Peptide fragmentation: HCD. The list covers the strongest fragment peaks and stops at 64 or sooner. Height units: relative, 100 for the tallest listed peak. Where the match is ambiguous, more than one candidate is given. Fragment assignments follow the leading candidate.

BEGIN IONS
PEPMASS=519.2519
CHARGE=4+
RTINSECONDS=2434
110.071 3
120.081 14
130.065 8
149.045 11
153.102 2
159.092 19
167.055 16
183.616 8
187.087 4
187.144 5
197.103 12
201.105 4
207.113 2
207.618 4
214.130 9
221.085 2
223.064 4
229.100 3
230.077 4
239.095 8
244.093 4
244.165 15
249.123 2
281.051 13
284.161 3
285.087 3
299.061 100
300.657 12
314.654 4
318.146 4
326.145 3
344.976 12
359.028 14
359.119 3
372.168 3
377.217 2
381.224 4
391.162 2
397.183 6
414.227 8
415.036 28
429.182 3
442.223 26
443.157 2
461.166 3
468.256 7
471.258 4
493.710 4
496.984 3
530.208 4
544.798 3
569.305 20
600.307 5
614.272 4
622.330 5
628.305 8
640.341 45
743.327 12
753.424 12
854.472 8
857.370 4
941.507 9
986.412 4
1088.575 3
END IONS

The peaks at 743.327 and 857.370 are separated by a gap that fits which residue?
Difference 114.043, in line with asparagine (N) (residue mass 114.043).

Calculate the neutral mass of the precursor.
2072.978 Da = 4 × (m/z − 1.00728).

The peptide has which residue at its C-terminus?
The residue is lysine (K).

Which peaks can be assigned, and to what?
244.165 -> y2 +PK, 381.224 -> y3 +H, 468.256 -> y4 +S, 569.305 -> y5 +T, 640.341 -> y6 +A, 753.424 -> y7 +I, 377.217 -> y7 2+, 854.472 -> y8 +T, 941.507 -> y9 +S, 471.258 -> y9 2+, 1088.575 -> y10 +F, 214.130 -> b2 +GR, 442.223 -> b4 +PM, 628.305 -> b5 +W, 314.654 -> b5 2+, 743.327 -> b6 +D, 372.168 -> b6 2+, 857.370 -> b7 +N, 986.412 -> b8 +E, 493.710 -> b8 2+, 622.330 -> y6-H2O, 600.307 -> y11-H2O 2+, 197.103 -> b2-NH3, 414.227 -> a4, 201.105 -> PM-CO internal, 229.100 -> PM internal, 230.077 -> DN internal, 244.093 -> NE internal, 326.145 -> TSH internal, 359.119 -> DNE internal, 391.162 -> NEF internal, 397.183 -> ATSH internal, 530.208 -> PMWD internal, 110.071 -> H immonium, 120.081 -> F immonium, 159.092 -> W immonium

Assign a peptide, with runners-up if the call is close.
GRPMWDNEFSTIATSHPK - secure

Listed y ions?
y2, y3, y4, y5, y6, y7, y8, y9 and y10.

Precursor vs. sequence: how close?
Referenced to the computed m/z of 519.2507, the error is +2.3 ppm.

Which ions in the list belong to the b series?
b2, b4, b5, b6, b7 and b8.